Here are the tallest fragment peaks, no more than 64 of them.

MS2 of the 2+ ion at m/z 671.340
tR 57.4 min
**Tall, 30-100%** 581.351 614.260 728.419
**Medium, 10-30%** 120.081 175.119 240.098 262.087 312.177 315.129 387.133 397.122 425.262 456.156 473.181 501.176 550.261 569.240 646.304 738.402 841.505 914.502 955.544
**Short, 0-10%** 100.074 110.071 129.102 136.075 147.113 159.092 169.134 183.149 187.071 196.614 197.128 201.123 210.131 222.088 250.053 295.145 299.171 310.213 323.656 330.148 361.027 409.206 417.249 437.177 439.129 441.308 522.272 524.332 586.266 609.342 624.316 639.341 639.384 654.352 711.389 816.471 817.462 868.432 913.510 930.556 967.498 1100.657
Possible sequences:
#1 (pyro)-QQM(ox)NIFGVIHR (prob. 99%)
PTMs: cyclisation to pyroglutamate on the N-terminus and oxidation on M3 | Chemical formula: C59H92N18O16S | Calculated monoisotopic mass: 1340.6659 Da | Explained intensity: 61% | Backbone bonds with an ion: 9 of 10 | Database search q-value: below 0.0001 | Species: Sordaria macrospora | Order not shown by the fragments: Q1-Q2
Labelled peaks:
m/z 175.119: y1
m/z 312.177: y2
m/z 425.262: y3
m/z 524.332: y4
m/z 581.351: y5
m/z 728.419: y6
m/z 841.505: y7
m/z 955.544: y8
m/z 240.098: b2
m/z 387.133: b3
m/z 501.176: b4
m/z 614.260: b5
m/z 711.389: y6-NH3
m/z 222.088: b2-H2O
m/z 437.177: b4-CH4SO
m/z 550.261: b5-CH4SO
m/z 473.181: a4
m/z 586.266: a5
m/z 639.341: parent-CH4SO 2+
m/z 262.087: internal M(ox)N
m/z 417.249: internal IFGV
m/z 110.071: imm H
m/z 120.081: imm F

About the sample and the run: Derived from Sordaria macrospora. Experimental condition: strain: R19027 (wild type); genotype: wild type; genome: PRJNA391581; material: mycelium; time: 7 days; medium: BMM liquid medium; method: trypsin digestion, pH 8. Digestion protease: trypsin.